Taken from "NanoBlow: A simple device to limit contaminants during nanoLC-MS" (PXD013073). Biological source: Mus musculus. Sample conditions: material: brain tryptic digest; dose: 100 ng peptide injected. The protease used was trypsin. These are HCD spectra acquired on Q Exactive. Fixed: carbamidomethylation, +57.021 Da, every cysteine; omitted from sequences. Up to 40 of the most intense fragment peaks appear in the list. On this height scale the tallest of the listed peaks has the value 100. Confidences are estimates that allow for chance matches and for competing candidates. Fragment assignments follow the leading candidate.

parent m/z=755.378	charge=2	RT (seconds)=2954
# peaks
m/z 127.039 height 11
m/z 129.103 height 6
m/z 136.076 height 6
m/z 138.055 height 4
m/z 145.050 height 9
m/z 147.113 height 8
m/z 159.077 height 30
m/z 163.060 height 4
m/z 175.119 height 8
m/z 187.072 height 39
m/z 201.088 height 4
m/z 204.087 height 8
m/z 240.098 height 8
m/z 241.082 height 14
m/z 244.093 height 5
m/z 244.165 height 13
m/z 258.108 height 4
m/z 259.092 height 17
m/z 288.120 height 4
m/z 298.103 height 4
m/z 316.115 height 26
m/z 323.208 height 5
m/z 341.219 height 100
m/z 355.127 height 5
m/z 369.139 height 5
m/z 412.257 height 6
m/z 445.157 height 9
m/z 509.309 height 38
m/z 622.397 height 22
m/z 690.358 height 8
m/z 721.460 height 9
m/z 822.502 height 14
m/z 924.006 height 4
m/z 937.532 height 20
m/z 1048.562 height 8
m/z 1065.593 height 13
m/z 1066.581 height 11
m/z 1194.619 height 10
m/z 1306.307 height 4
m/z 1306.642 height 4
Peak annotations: {"147.11": "y1", "244.17": "y2", "341.22": "y3", "412.26": "y4", "509.31": "y5", "622.40": "y6", "721.46": "y7", "822.50": "y8", "937.53": "y9", "1065.59": "y10", "187.07": "b2", "316.12": "b3", "445.16": "b4", "129.10": "y1-H2O", "323.21": "y3-H2O", "1048.56": "y10-NH3", "1306.64": "y12-NH3", "298.10": "b3-H2O", "159.08": "a2", "288.12": "a3", "201.09": "int(AE)", "240.10": "int(EQ-H2O)", "241.08": "int(EE-H2O)", "244.09": "int(QD)", "258.11": "int(EQ)", "259.09": "int(EE)"}
Best hit: DAEEQDTVLPAPPK
Chance of being right: 99%
Monoisotopic mass: 1508.7359 Da; Explained intensity: 82%; Backbone bonds with an ion: 12 of 13; Protein's organism: Mus musculus; Precursor neutral mass: 1508.741 Da; Residues the ladder does not order: D1-A2